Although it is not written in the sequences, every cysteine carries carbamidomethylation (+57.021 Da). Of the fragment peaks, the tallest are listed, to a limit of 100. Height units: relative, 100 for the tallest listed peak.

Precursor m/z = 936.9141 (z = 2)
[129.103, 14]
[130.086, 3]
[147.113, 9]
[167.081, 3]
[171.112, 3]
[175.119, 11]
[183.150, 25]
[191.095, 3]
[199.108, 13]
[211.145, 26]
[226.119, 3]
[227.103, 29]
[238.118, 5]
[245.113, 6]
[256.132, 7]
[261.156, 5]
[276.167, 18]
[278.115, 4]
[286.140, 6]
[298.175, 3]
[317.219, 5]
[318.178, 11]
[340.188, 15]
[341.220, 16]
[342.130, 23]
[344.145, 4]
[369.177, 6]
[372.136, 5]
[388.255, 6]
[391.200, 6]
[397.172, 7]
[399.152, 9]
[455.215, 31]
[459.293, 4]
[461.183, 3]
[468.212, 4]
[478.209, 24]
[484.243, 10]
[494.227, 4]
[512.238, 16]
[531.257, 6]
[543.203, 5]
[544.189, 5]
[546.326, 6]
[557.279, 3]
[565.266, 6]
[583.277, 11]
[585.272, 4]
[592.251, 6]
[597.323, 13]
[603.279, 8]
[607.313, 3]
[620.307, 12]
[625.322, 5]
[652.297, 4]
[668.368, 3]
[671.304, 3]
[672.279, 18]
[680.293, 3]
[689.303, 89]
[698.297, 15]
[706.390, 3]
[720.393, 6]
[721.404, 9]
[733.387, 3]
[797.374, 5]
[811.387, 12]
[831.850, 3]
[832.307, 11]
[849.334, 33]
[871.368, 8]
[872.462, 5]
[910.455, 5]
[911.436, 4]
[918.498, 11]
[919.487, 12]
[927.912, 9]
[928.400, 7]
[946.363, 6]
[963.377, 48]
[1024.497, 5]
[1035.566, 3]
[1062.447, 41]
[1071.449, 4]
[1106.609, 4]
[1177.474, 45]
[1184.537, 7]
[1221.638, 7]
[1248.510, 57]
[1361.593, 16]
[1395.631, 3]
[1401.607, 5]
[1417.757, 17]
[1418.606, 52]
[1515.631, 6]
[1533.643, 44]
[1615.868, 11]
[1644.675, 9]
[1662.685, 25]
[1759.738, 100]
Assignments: y(1)-H2O 129.103 | y(1)-NH3 130.086 | y(1) 147.113 | internal-GL 171.112 | a(2) 183.150 | internal-PE-CO 199.108 | b(2) 211.145 | internal-PE 227.103 | y(2) 261.156 | internal-N(+0.98)GL 286.140 | y(3) 318.178 | b(3) 340.188 | internal-PEN(+0.98) 342.130 | internal-NCP 372.136 | internal-PEN(+0.98)G 399.152 | b(4) 455.215 | y(4)-NH3 461.183 | y(4) 478.209 | a(5) 484.243 | b(5)-H2O 494.227 | b(5) 512.238 | internal-PNCGN 543.203 | internal-PEN(+0.98)GLA 583.277 | y(5) 592.251 | a(6) 597.323 | b(6)-H2O 607.313 | b(6) 625.322 | y(6)-NH3 672.279 | y(6) 689.303 | b(8) 811.387 | y(15)++ 831.850 | y(7)-NH3 832.307 | y(7) 849.334 | y(16)-H2O++ 871.368 | b(9) 910.455 | p-H2O++ 927.912 | p-NH3++ 928.400 | y(8)-NH3 946.363 | y(8) 963.377 | b(10) 1024.497 | y(9) 1062.447 | y(10) 1177.474 | b(11) 1184.537 | y(11) 1248.510 | y(12) 1361.593 | b(13) 1395.631 | y(13)-NH3 1401.607 | y(13) 1418.606 | y(14)-H2O 1515.631 | y(14) 1533.643 | y(15)-H2O 1644.675 | y(15) 1662.685 | y(16) 1759.738
Possible peptides:
1. LPEN(+0.98)GLADVNCPNCGNK (near certain, 99%)
Chemical formula: C75H121N23O29S2 | Theoretical neutral mass: 1871.8142 Da | Explained intensity: 77% | Cleavages seen: 16 of 16 | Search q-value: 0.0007 | Source protein: Glycine--tRNA ligase (glyQS, A0ABY3Z8X4) | Species: Streptomyces rimosus | Residues whose order the peaks leave open: none

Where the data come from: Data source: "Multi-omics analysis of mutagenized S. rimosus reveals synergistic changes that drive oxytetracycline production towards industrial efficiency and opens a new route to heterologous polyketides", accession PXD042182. Biological source: Streptomyces rimosus subsp. rimosus. The digest was prepared with trypsin. The instrument in this experiment was Q Exactive HF. These are deconvoluted peaks, so an ion of higher charge, the precursor included, can appear at its 1+ m/z.